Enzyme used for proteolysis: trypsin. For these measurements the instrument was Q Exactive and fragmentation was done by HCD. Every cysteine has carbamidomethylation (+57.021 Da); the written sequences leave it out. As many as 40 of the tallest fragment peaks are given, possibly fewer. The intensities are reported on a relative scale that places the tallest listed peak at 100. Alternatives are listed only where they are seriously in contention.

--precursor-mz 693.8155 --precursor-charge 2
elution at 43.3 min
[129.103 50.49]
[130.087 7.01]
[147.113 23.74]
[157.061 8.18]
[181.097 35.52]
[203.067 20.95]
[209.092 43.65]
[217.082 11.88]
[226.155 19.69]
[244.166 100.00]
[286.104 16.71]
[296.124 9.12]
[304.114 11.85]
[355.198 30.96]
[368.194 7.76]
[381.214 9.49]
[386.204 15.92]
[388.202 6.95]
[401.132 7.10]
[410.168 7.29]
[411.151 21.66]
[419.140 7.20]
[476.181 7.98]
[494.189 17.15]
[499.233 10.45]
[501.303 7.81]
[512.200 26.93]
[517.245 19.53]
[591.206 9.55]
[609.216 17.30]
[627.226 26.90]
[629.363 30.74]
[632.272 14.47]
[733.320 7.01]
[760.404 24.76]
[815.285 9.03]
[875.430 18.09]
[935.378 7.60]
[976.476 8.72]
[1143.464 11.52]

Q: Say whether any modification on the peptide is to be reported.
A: Yes. To be listed: cyclisation to pyroglutamate on the N-terminus.

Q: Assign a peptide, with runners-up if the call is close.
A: [Gln->pyro-Glu]-QPSDTDMGAKEPK
Certainty: near certain

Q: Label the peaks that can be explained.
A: 147.113: y1+, 244.166: y2+, 501.303: y4+, 629.363: y6+, 760.404: y7+, 875.430: y8+, 976.476: y9+, 209.092: b2+, 296.124: b3+, 411.151: b4+, 512.200: b5+, 627.226: b6+, 815.285: b8+, 1143.464: b11+, 129.103: y1-H2O+, 130.087: y1-NH3+, 226.155: y2-H2O+, 355.198: y3-H2O+, 494.189: b5-H2O+, 609.216: b6-H2O+, 181.097: a2+, 203.067: int SD, 217.082: int DT, 286.104: int SDT-H2O, 304.114: int SDT, 386.204: int GAKE, 388.202: int MGAK, 419.140: int SDTD

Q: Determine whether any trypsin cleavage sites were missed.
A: missed=1; after K10.